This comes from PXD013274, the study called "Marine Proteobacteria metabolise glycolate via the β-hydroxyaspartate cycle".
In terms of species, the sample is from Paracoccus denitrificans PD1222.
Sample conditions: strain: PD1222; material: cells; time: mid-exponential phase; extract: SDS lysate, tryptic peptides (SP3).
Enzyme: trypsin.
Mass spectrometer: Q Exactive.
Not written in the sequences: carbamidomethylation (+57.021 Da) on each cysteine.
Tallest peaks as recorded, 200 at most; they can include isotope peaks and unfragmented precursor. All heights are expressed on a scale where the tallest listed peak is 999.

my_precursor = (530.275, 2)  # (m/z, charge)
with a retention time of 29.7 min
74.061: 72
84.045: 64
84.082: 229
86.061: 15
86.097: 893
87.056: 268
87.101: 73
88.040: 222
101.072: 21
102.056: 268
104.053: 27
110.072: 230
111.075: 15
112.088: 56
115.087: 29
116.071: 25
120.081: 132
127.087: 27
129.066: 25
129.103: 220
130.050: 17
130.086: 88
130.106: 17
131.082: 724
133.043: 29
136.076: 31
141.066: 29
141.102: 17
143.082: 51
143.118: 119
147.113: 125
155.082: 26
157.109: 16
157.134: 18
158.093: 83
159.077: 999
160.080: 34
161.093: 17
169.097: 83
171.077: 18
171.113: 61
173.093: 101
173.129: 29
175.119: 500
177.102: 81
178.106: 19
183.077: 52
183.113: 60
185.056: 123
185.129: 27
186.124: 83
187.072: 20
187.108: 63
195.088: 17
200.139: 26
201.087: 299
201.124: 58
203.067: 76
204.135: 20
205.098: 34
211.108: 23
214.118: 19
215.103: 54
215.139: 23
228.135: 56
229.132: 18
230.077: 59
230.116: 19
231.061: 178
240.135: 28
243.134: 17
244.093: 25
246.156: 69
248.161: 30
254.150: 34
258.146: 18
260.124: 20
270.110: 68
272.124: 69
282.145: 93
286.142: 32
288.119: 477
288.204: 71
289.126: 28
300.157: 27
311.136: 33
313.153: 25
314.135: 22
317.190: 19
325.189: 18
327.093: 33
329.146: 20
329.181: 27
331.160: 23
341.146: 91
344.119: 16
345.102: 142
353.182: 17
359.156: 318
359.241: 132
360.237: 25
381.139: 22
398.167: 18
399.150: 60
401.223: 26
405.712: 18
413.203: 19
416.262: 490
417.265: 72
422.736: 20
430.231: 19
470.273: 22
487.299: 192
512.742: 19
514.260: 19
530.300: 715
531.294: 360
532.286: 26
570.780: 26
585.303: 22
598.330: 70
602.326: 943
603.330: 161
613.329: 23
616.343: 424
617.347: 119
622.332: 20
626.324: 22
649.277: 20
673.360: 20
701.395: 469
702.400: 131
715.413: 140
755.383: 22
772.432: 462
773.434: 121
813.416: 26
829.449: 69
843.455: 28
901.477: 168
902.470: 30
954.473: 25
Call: SAEAVADGLAR
Estimated confidence: 85%
Other possibilities: SAEAVDAGLAR (confidence 15%)
The order of two neighbouring residues is in doubt.
Modified residues: none
Molecular formula: C43H74N14O17
Calculated monoisotopic mass: 1058.5356 Da
Explained intensity: 60%
From protein: Glycosyl transferase, group 1 (Pden_2192, A1B440)
Protein's organism: Paracoccus denitrificans
Precursor neutral mass: 1058.535 Da
Fragment ions under the best match:
  84.045 Imm-E-H2O
  86.097 Imm-L/I
  87.101 Imm-L/I iso1
  88.040 Imm-D
  102.056 Imm-E
  112.088 Imm-R-NH3
  131.082 a2
  141.066 b2-H2O
  143.118 AV-CO internal
  157.109 y1-H2O
  157.134 LA-CO internal
  158.093 y1-NH3
  159.077 b2
  160.080 b2 iso1
  171.113 AV internal
  173.093 AE-CO internal
  175.119 y1
  183.077 AE-H2O internal
  185.129 LA internal
  187.072 AD internal
  201.087 AE internal
  229.132 y2-NH3
  244.093 ADG internal
  246.156 y2
  260.124 a3
  270.110 b3-H2O
  272.124 AEA internal
  282.145 EAV-H2O internal
  286.142 VAD internal
  288.119 b3
  300.157 EAV internal
  331.160 a4
  341.146 b4-H2O
  359.156 b4
  359.241 y3
  416.262 y4
  417.265 y4 iso1
  514.260 y5-NH3
  585.303 y6-NH3
  602.326 y6
  603.330 y6 iso1
  701.395 y7
  702.400 y7 iso1
  772.432 y8
  773.434 y8 iso1
  901.477 y9